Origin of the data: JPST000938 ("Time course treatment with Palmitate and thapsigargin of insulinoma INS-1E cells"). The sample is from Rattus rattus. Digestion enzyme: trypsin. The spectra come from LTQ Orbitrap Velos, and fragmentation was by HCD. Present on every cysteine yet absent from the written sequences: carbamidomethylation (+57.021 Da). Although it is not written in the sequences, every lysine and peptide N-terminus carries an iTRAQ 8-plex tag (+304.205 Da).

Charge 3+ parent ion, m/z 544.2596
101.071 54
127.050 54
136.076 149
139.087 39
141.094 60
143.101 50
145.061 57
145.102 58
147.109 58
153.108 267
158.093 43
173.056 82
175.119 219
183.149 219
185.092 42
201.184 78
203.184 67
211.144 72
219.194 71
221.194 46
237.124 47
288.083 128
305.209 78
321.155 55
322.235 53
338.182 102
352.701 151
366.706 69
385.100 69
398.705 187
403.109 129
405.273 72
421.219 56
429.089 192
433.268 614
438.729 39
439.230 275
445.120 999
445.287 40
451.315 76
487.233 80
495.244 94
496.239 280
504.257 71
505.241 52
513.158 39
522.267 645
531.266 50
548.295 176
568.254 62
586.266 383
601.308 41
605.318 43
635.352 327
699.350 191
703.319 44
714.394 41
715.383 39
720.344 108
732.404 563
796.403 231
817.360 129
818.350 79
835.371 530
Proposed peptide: QN(deam)GDDPLM(ox)TYR [99%]
Modified residues: deamidation on N2 and oxidation on M8
Elemental formula: C61[13C]7H107N18[15N]O25S
Error: -2.6 ppm
Peak identities:
immonium Q	101.071
immonium Y	136.076
y(1)-NH3	158.093
y(1)	175.119
internal-N(deam)GD	288.083
tag ion	305.209
y(2)-NH3	321.155
y(2)	338.182
y(6)-CH4SO(2+)	366.706
y(6)(2+)	398.705
internal-N(deam)GDD	403.109
a(1)	405.273
y(3)-H2O	421.219
b(1)	433.268
y(3)	439.230
y(4)-CH4SO	522.267
b(2)-NH3	531.266
b(2)	548.295
y(4)-H2O	568.254
y(4)	586.266
b(3)	605.318
y(5)-CH4SO	635.352
y(5)	699.350
b(4)-NH3	703.319
b(4)	720.344
y(6)-CH4SO	732.404
y(6)	796.403
b(5)-H2O	817.360
b(5)-NH3	818.350
b(5)	835.371